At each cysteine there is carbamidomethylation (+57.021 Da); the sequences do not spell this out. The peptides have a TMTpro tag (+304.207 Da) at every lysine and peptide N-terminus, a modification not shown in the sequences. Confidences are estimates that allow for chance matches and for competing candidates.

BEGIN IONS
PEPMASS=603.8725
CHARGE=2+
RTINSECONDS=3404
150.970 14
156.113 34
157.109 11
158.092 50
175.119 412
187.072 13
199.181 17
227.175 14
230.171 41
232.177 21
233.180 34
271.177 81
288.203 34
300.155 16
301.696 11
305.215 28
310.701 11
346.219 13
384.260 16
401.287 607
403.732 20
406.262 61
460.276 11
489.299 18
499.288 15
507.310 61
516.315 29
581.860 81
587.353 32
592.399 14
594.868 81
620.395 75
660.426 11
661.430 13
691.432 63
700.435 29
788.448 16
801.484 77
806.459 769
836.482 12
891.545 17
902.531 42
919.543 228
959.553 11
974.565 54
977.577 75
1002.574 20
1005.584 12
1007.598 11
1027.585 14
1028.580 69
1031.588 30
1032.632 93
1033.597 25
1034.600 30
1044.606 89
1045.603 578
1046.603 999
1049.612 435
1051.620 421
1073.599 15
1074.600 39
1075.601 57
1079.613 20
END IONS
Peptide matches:
#1 TTLADILR | toss-up
#2 TLTADILR | long shot
Two adjacent residues could be the other way round.
Precursor neutral mass: 1205.730 Da
Identified fragments under the best match:
175.119 y1
288.203 y2
401.287 y3
516.315 y4
587.353 y5
700.435 y6
801.484 y7
406.262 b1
507.310 b2
620.395 b3
691.432 b4
806.459 b5
919.543 b6
1032.632 b7
157.109 y1-H2O
158.092 y1-NH3
271.177 y2-NH3
384.260 y3-NH3
499.288 y4-NH3
489.299 b2-H2O
788.448 b5-H2O
592.399 a3
891.545 a6
594.868 p-H2O^2+
187.072 int(AD)
199.181 int(IL-CO)
227.175 int(IL)
300.155 int(LAD)
305.215 tag ion

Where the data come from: The sample material stems from Mus musculus. Sample details: extract: streptavidin-enriched biotinylated proteins; fraction: fraction 7. Cleavage enzyme: trypsin. Fragmented using HCD.